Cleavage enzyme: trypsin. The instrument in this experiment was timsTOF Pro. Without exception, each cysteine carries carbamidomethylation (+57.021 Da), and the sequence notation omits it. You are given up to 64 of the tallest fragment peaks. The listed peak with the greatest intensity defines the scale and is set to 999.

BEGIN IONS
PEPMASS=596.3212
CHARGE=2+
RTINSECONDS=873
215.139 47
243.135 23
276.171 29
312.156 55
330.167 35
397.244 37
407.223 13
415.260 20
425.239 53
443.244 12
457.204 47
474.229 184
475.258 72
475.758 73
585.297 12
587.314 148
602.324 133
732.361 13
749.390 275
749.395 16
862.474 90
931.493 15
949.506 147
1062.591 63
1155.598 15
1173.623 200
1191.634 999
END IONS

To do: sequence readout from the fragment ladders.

The neutral mass of the precursor (m/z 596.3212, 2+) is 1190.628 Da.

From a start of water plus a proton (19.018), the y ions read from the C-terminal end:
y ion 474.229: +455.211 = residues not identified by this step
y ion 602.324: +128.095 = K
y ion 749.395: +147.071 = F
y ion 862.474: +113.079 = L/I
y ion 949.506: +87.032 = S
y ion 1062.591: +113.085 = L/I
Spacing between the final y ion and MH+: 129.04 = E

b ladder, starting at 1.007 for a proton, read from the N-terminus:
b2 243.135: +242.128 = perhaps E + L/I, or K + N (order unknown)
b3 330.167: +87.032 = S
b4 443.244: +113.077 = L/I

Sequence with mass gaps: ELSLFK[gap 455.211]. Read L as L or I.

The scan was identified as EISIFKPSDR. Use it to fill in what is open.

455.211: PSDR, 455.213 by calculation
Its calculated mass is 1190.630 Da, and the precursor gives 1190.628.

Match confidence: secure, 99%
Ions assigned:
* 215.14 = a(2)
* 243.14 = b(2)
* 276.17 = internal-FK
* 312.16 = b(3)-H2O
* 330.17 = b(3)
* 425.24 = b(4)-H2O
* 443.24 = b(4)
* 457.20 = y(4)-NH3
* 474.23 = y(4)
* 475.26 = y(8) 2+
* 475.76 = y(8) 2+ isotope
* 585.30 = y(5)-NH3
* 587.31 = p-H2O 2+
* 602.32 = y(5)
* 732.36 = y(6)-NH3
* 749.40 = y(6)
* 862.47 = y(7)
* 931.49 = y(8)-H2O
* 949.51 = y(8)
* 1062.59 = y(9)
* 1191.63 = p